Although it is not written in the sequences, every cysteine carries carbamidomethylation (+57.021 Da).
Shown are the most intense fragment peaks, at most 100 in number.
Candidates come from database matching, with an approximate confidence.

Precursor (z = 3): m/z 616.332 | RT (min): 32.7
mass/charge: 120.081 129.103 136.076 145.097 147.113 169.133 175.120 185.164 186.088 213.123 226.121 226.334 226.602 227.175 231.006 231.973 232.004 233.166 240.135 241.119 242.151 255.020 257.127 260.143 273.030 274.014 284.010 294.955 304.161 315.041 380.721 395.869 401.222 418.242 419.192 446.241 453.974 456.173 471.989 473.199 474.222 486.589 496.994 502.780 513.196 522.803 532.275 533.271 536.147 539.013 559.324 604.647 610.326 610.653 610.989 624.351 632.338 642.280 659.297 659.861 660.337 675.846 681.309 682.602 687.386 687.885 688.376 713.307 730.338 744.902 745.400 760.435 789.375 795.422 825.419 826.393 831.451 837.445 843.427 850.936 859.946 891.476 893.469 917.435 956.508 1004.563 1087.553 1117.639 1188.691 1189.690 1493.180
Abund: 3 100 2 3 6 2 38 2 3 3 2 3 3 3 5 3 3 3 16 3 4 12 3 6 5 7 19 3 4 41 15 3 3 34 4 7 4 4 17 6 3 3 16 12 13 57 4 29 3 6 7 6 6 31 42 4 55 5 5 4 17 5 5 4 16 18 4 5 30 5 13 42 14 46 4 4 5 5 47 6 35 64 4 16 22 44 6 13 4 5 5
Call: KETDNAAIIMKVDKDR (99%)
PTMs: none
Elemental formula: C77H135N23O27S
Monoisotopic mass: 1845.9618 Da
Explained intensity: 60%
Protein match: Glia maturation factor gamma (GMFG, O60234)
Protein's organism: Homo sapiens
Residues whose order the peaks leave open: N5-A6, K14-D15
Annotated peaks:
y1+: 175.120
NA internal: 186.088
II internal: 227.175
b2-H2O+: 240.135
b2-NH3+: 241.119
NAA internal: 257.127
MK internal: 260.143
y6++: 380.721
y3-NH3+: 401.222
y3+: 418.242
y7++: 446.241
b4+: 474.222
y8++: 502.780
y4+: 533.271
y9++: 559.324
prec-H2O+++: 610.326
prec-NH3+++: 610.653
prec-NH3+++ M+1: 610.989
y5+: 632.338
b6-NH3+: 642.280
b6+: 659.297
y12++: 687.386
y12++ M+1: 687.885
b7-NH3+: 713.307
b7+: 730.338
y13++: 744.902
y6+: 760.435
y14++: 795.422
b8-H2O+: 825.419
b8-NH3+: 826.393
b8+: 843.427
y15-H2O++: 850.936
y15++: 859.946
y7+: 891.476
b9+: 956.508
y8+: 1004.563
b10+: 1087.553
y9+: 1117.639
y10+: 1188.691
y10+ M+1: 1189.690

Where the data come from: Derived from Homo sapiens. Proteolysis: trypsin. The technique used to fragment the peptides was HCD.